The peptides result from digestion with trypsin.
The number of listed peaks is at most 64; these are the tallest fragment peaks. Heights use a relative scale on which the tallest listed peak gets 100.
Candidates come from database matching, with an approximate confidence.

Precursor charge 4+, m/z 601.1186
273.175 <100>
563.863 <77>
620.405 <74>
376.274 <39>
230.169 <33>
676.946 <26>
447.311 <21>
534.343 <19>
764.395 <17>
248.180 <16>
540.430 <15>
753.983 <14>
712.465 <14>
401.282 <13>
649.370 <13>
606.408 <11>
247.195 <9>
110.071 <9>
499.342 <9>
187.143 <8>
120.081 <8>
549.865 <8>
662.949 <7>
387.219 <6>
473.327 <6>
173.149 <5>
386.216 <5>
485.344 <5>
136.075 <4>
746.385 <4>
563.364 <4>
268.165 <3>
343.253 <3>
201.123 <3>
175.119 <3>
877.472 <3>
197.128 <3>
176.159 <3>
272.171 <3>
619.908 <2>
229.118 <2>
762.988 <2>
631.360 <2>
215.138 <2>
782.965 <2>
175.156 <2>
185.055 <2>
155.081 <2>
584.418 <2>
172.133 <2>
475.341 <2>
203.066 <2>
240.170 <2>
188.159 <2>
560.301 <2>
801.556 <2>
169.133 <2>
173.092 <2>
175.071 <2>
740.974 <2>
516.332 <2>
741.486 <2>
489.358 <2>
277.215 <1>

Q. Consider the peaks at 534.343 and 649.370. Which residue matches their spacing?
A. The spacing of 115.027 matches aspartate (D), whose residue mass is 115.027.

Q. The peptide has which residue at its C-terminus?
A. Lysine, i.e. K.

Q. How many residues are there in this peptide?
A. The peptide has 16 residues.

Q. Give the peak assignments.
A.
* 376.274 = y1 +K[TMT6plex]
* 447.311 = y2 +A
* 534.343 = y3 +S
* 649.370 = y4 +D
* 764.395 = y5 +D
* 877.472 = y6 +L
* 343.253 = b1 +[TMT6plex]-L
* 801.556 = b3 +TK[TMT6plex]
* 401.282 = b3^2+
* 499.342 = b5^2+ +PV
* 563.863 = b6^2+ +E
* 620.405 = b7^2+ +L
* 676.946 = b8^2+ +I
* 712.465 = b9^2+ +A
* 762.988 = b10^2+ +T
* 516.332 = y3-H2O
* 631.360 = y4-H2O
* 746.385 = y5-H2O
* 753.983 = b10-H2O^2+
* 155.081 = int AT-H2O
* 169.133 = int PV-CO
* 173.092 = int AT
* 175.071 = int DS-CO
* 185.055 = int DS-H2O
* 187.143 = int TL-CO
* 197.128 = int PV
* 201.123 = int VE-CO
* 203.066 = int DS
* 215.138 = int TL
* 229.118 = int VE
* 230.169 = whole tag

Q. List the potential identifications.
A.
* [TMT6plex]-LTK[TMT6plex]PVELIATLDDSAK[TMT6plex] [0.99]

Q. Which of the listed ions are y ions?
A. y1, y2, y3, y4, y5 and y6.